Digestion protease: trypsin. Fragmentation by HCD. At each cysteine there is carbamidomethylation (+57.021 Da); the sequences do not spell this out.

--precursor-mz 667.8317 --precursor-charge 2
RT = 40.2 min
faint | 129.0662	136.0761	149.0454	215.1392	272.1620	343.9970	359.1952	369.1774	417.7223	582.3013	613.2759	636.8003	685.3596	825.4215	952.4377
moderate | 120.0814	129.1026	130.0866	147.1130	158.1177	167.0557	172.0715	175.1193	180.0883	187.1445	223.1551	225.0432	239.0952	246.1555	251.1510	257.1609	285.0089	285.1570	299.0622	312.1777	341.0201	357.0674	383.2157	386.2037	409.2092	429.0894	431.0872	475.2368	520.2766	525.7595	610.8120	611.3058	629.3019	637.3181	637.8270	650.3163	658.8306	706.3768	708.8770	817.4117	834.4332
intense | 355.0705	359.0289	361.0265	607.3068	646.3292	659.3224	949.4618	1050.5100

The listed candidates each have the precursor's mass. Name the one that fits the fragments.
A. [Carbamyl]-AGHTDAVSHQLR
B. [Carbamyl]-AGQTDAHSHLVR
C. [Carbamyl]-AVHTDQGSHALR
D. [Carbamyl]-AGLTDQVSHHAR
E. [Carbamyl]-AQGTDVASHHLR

Answer: D ([Carbamyl]-AGLTDQVSHHAR). The matched b and y ions number 4 for A, 4 for B, 2 for C, 17 for D and 2 for E.

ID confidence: near certain
Assignments:
m/z 172.0715: b2
m/z 175.1193: y1
m/z 187.1445: int. LT-CO
m/z 215.1392: int. LT
m/z 246.1555: y2
m/z 257.1609: a3
m/z 272.1620: int. GLT
m/z 285.1570: b3
m/z 383.2157: y3
m/z 386.2037: b4
m/z 409.2092: y7-NH3^2
m/z 417.7223: y7^2
m/z 475.2368: y8^2
m/z 520.2766: y4
m/z 525.7595: y9^2
m/z 582.3013: y10^2
m/z 607.3068: y5
m/z 610.8120: y11^2
m/z 658.8306: parent-H2O^2
m/z 659.3224: parent-NH3^2
m/z 706.3768: y6
m/z 817.4117: y7-NH3
m/z 834.4332: y7
m/z 949.4618: y8
m/z 1050.5100: y9